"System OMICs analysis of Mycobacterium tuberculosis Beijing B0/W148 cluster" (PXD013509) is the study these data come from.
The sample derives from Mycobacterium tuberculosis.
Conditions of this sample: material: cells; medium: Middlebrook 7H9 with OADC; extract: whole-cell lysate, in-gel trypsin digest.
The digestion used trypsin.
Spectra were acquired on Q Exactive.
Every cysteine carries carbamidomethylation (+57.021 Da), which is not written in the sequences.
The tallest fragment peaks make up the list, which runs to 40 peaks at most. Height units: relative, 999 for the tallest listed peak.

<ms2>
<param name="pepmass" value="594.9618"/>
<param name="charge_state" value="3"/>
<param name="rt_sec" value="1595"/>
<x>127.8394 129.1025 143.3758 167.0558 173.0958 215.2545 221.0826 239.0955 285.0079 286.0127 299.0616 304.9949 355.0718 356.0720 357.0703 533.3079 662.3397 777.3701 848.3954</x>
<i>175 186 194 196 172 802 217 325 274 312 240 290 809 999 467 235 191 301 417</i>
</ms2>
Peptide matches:
* ALRDGHDAVADEIASSR | probable
Modifications: none
Precursor error: -1.2 ppm
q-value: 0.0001
Organism: Mycobacterium tuberculosis
Peak identities: 533.3079 is y5, 662.3397 is y6, 777.3701 is y7, 848.3954 is y8